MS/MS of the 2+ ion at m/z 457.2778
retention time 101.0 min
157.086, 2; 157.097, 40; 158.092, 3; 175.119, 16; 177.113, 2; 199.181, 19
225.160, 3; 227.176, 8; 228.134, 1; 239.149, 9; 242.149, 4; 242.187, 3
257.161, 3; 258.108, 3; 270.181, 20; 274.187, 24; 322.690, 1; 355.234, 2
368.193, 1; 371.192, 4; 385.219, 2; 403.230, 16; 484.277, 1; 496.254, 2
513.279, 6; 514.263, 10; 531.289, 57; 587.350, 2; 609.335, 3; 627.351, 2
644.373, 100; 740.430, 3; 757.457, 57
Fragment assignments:
175.12	y1 +R
274.19	y2 +V
403.23	y3 +E
531.29	y4 +Q
644.37	y5 +L
322.69	y5++
757.46	y6 +L
157.10	b1 +(carb)-L
270.18	b2 +L
158.09	y1-NH3
257.16	y2-NH3
385.22	y3-H2O
513.28	y4-H2O
514.26	y4-NH3
627.35	y5-NH3
740.43	y6-NH3
242.19	a2
199.18	int. LL-CO
227.18	int. LL
242.15	int. LQ
258.11	int. QE
355.23	int. LLQ
371.19	int. LQE
484.28	int. LLQE
Call: (carb)-LLLQEVR
Certainty: 90%
Calculated mass: 912.5393 Da
Error: +1.9 ppm
Explained intensity: 94%
Cleavages seen: 6 of 6
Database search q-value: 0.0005
Measured neutral mass: 912.541 Da

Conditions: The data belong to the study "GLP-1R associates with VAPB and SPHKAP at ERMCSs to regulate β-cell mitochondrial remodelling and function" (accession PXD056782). The origin of the sample is Rattus norvegicus. Digested with trypsin. Run on Q Exactive, fragmented with HCD.